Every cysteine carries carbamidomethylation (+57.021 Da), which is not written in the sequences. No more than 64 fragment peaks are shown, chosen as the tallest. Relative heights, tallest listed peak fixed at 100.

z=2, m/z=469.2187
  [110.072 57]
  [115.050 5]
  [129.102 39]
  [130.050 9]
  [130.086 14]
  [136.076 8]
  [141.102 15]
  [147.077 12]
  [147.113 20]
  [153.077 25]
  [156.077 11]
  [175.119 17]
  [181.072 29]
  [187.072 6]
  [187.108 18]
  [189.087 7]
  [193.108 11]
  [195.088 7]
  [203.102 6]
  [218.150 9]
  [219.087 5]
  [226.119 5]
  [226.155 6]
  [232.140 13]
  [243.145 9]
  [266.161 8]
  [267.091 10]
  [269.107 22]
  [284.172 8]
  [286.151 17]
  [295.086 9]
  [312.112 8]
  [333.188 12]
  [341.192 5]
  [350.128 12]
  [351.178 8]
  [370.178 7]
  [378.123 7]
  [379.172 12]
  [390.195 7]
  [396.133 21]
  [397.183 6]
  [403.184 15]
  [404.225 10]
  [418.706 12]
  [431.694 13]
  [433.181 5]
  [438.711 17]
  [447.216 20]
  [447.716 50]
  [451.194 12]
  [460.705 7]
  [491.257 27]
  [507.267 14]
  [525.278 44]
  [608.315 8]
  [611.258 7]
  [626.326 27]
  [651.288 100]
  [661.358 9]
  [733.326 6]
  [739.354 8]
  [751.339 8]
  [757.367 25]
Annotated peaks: y(1) = 147.113, y(2) = 284.172, y(3) = 341.192, y(5) = 525.278, y(6) = 626.326, y(7) = 757.367, b(1) = 181.072, b(2) = 312.112, y(1)-18 = 129.102, y(1)-17 = 130.086, y(2)-18 = 266.161, y(5)-18 = 507.267, y(6)-18 = 608.315, y(7)-18 = 739.354, y(7)-18^2+ = 370.178, a(1) = 153.077, prec-17^2+ = 460.705, int(PSGH) = 379.172, imm. H = 110.072
Match: [+43.0058]-HMTPSGHK
Probability correct: 90%
Could also be: none found
Mods: carbamylation on the N-terminus
Elemental formula: C38H60N14O12S
Monoisotopic mass: 936.4236 Da
Backbone bonds with an ion: 6 of 7
Protein match: 60s ribosomal protein l32 (A0A0F7SUB6)
Location: 63-70
Species: Phaffia rhodozyma

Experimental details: The sample analysed here came from Phaffia rhodozyma. Recorded for this sample: strain: CBS 6938; material: cells; time: 12 h culture; extract: K-ε-GG ubiquitin remnant peptide enrichment. Digestion enzyme: trypsin. Run on Q Exactive HF-X, fragmented with HCD.